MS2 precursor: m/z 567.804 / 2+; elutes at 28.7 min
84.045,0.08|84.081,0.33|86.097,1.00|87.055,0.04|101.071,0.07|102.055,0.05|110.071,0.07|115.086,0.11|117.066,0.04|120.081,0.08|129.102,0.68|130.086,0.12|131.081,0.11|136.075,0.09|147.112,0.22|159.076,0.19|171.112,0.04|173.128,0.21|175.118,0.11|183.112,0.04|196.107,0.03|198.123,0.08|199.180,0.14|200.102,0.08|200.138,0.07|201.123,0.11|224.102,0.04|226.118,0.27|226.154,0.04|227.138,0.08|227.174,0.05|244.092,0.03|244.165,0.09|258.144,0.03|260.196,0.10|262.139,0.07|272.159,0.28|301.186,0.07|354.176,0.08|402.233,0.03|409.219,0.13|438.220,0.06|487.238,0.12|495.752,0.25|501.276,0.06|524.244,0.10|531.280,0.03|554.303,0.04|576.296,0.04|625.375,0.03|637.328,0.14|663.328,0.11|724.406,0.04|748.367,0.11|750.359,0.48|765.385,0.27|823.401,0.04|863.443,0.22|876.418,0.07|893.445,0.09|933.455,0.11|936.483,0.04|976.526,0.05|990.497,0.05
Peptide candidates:
1. SALLSSSSTGPK (confidence 0.99)
Source protein: Dynein light intermediate chain (DYNC1LI1, A0A671YG44)
Protein positions: 7-18
Residues whose order the peaks leave open: S1-A2
Assigned peaks:
84.045,0.08 (?)|84.081,0.33 (immonium K-NH3)|86.097,1.00 (immonium L/I)|87.055,0.04 (?)|101.071,0.07 (?)|102.055,0.05 (?)|110.071,0.07 (?)|115.086,0.11 (?)|117.066,0.04 (?)|120.081,0.08 (?)|129.102,0.68 (y(1)-H2O)|130.086,0.12 (y(1)-NH3)|131.081,0.11 (a(2))|136.075,0.09 (?)|147.112,0.22 (y(1))|159.076,0.19 (b(2))|171.112,0.04 (?)|173.128,0.21 (?)|175.118,0.11 (?)|183.112,0.04 (?)|196.107,0.03 (?)|198.123,0.08 (?)|199.180,0.14 (?)|200.102,0.08 (?)|200.138,0.07 (?)|201.123,0.11 (?)|224.102,0.04 (?)|226.118,0.27 (?)|226.154,0.04 (y(2)-H2O)|227.138,0.08 (y(2)-NH3)|227.174,0.05 (?)|244.092,0.03 (?)|244.165,0.09 (y(2))|258.144,0.03 (?)|260.196,0.10 (?)|262.139,0.07 (?)|272.159,0.28 (b(3))|301.186,0.07 (y(3))|354.176,0.08 (?)|402.233,0.03 (y(4))|409.219,0.13 (?)|438.220,0.06 (?)|487.238,0.12 (?)|495.752,0.25 (?)|501.276,0.06 (?)|524.244,0.10 (?)|531.280,0.03 (?)|554.303,0.04 (?)|576.296,0.04 (y(6))|625.375,0.03 (?)|637.328,0.14 (?)|663.328,0.11 (y(7))|724.406,0.04 (?)|748.367,0.11 (?)|750.359,0.48 (y(8))|765.385,0.27 (?)|823.401,0.04 (?)|863.443,0.22 (y(9))|876.418,0.07 (?)|893.445,0.09 (?)|933.455,0.11 (?)|936.483,0.04 (?)|976.526,0.05 (y(10))|990.497,0.05 (?)
Probably mixed in: GSPQQIDYAR [z=2] - y(1) = 175.118; y(3) = 409.219; y(4) = 524.244; y(5) = 637.328; y(6) = 765.385; y(7) = 893.445; y(8) = 990.497

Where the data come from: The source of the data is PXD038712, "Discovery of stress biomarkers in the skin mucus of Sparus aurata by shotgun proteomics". The sample originates from Sparus aurata. Recorded for this sample: material: skin mucus; treatment: hypoxia. The digestion used trypsin. Measurements were performed with Q Exactive as the instrument.